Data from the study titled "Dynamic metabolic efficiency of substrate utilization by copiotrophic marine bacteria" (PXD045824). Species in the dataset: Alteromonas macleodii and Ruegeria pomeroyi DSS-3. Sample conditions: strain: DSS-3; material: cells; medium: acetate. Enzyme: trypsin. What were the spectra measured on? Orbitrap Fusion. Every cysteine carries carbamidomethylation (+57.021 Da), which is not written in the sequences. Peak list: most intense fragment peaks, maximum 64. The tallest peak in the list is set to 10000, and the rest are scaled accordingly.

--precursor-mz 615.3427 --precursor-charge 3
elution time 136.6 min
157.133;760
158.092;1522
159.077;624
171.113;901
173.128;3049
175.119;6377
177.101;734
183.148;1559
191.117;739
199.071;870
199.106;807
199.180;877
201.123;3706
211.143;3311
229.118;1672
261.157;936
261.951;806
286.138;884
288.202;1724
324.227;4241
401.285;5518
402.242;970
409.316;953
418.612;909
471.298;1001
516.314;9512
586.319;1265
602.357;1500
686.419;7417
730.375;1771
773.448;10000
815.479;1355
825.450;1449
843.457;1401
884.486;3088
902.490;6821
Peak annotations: 158.092 y1-NH3, 171.113 internal-GL, 175.119 y1, 183.148 a2, 201.123 internal-VE-CO, 211.143 b2, 229.118 internal-VE, 261.157 internal-IF, 286.138 internal-GVE, 288.202 y2, 324.227 b3, 401.285 y3, 471.298 internal-PLIF, 516.314 y4, 586.319 internal-PLIFD, 686.419 y6, 773.448 y7, 825.450 b8-H2O, 843.457 b8, 884.486 y8-H2O, 902.490 y8
Sequence: LPLIFDSGVESGLDILR
Probability: 99%
Elemental formula: C84H138N20O26; Theoretical neutral mass: 1843.0091 Da; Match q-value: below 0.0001; Protein match: FMN-dependent alpha-hydroxy acid dehydrogenase family protein (SPO1172, Q5LU86); Protein positions: 302-318; Measured neutral mass: 1843.006 Da; Residues the ladder does not order: L1-P2, I4-G8, G12-L13